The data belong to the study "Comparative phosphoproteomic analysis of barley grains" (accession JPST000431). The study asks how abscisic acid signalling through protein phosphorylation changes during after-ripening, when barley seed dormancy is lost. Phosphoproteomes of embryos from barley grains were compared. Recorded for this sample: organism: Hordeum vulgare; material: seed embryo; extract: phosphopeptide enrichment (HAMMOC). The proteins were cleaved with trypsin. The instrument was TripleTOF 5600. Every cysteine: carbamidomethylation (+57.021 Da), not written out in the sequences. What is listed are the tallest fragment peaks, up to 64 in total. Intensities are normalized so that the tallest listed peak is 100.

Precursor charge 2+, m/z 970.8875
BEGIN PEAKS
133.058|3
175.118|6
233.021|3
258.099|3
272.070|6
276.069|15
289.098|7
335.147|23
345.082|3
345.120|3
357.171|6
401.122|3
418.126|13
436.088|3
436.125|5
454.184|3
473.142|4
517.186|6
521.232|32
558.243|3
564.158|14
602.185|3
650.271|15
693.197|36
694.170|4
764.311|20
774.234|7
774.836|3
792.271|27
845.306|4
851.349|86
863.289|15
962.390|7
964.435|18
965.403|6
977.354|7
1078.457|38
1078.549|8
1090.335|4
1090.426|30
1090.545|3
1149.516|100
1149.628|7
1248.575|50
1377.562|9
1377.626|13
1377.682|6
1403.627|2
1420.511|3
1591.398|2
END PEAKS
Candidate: DCCQEVANISNEWCR (confidence 99%)
Modifications: only the fixed ones | Monoisotopic mass: 1939.7611 Da | Error: -0.3 ppm | Neutral mass: 1939.760 Da
Peak assignments:
m/z 175.118: y1 +R
m/z 335.147: y2 +C
m/z 521.232: y3 +W
m/z 650.271: y4 +E
m/z 764.311: y5 +N
m/z 851.349: y6 +S
m/z 964.435: y7 +I
m/z 1078.457: y8 +N
m/z 1149.516: y9 +A
m/z 1248.575: y10 +V
m/z 1377.626: y11 +E
m/z 276.069: b2 +DC
m/z 436.088: b3 +C
m/z 564.158: b4 +Q
m/z 693.197: b5 +E
m/z 792.271: b6 +V
m/z 863.289: b7 +A
m/z 977.354: b8 +N
m/z 1090.426: b9 +I
m/z 845.306: b7-18
m/z 962.390: prec-17(2+)
m/z 289.098: internal CQ